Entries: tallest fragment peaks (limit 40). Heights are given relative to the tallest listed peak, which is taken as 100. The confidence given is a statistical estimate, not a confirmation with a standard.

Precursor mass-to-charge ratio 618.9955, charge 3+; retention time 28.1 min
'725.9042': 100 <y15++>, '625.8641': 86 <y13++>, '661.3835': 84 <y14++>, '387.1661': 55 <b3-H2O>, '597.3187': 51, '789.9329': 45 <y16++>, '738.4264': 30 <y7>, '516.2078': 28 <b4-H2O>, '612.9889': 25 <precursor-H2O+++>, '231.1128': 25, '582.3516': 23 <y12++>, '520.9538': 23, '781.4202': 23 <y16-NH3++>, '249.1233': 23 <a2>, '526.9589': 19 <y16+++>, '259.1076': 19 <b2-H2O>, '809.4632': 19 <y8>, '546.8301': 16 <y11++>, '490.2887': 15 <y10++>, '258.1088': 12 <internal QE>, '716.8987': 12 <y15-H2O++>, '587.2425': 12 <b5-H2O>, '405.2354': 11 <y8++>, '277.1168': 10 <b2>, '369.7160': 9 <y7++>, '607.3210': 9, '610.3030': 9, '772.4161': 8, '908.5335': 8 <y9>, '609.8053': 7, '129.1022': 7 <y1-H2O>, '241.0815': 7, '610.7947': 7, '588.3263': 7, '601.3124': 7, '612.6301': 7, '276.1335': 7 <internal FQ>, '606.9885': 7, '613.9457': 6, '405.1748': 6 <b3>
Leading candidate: EFQEASALAVAPSAKAHK
Estimated probability: 99%
Other contenders: nothing close
Chemical formula: C82H131N23O26
Precursor mass error: +0.6 ppm
Explained intensity: 80%
Cleavages seen: 10 of 17
Precursor neutral mass: 1853.965 Da
Order taken from the database: E1-F2, P12-K18

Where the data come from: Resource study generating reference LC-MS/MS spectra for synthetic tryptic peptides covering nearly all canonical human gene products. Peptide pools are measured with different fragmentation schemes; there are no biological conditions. Recorded for this sample: run type: standard. The peptide ions were fragmented by HCD. The peptides are synthetic standards.